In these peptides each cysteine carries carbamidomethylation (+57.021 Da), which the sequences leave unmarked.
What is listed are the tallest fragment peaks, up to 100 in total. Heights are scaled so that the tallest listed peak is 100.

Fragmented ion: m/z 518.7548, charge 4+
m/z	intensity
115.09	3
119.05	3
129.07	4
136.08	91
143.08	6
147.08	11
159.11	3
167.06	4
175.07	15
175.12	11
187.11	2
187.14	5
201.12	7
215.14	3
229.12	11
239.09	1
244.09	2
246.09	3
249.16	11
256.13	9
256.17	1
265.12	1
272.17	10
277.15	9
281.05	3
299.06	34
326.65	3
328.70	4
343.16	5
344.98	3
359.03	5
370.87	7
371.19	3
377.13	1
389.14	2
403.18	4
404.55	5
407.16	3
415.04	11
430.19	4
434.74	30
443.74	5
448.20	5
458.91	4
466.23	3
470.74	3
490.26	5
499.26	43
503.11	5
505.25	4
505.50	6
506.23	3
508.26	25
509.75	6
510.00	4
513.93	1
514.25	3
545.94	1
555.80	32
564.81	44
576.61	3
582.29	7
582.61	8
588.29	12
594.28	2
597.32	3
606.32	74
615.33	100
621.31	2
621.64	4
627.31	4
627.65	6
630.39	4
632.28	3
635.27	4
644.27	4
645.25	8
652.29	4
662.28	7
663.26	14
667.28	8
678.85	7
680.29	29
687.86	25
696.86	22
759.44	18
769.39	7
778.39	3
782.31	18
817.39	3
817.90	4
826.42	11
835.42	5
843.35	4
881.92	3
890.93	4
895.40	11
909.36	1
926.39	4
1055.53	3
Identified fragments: 175.12 [y1] | 328.70 [y5++] | 443.74 [y7++] | 508.26 [y8++] | 564.81 [y9++] | 615.33 [y10++] | 696.86 [y11++] | 778.39 [y12++] | 835.42 [y13++] | 175.07 [b2] | 403.18 [b4] | 680.29 [b6] | 843.35 [b7] | 434.74 [y7-H2O++] | 499.26 [y8-H2O++] | 555.80 [y9-H2O++] | 606.32 [y10-H2O++] | 687.86 [y11-H2O++] | 769.39 [y12-H2O++] | 890.93 [y14-H2O++] | 256.13 [b3-H2O] | 662.28 [b6-H2O] | 663.26 [b6-NH3] | 926.39 [b8-H2O] | 147.08 [a2] | 652.29 [a6] | 514.25 [precursor-H2O++++] | 159.11 [SV-CO internal] | 187.11 [SV internal] | 187.14 [TL-CO internal] | 201.12 [VE-CO internal] | 215.14 [TL internal] | 229.12 [VE internal] | 244.09 [EN internal] | 265.12 [YT internal] | 343.16 [VEN internal] | 389.14 [ENY-H2O internal] | 407.16 [ENY internal] | 506.23 [VENY internal] | 136.08 [imm. Y]
Leading candidate: SSVENYYTLETERPLDR [high, 99%]
Error: +2.1 ppm
Explained intensity: 67%
Protein: Protocadherin beta-11 (PCDHB11, Q9Y5F2)

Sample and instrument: The biological source of the sample is Homo sapiens. Digestion of the proteins employed trypsin. Fragmentation by HCD.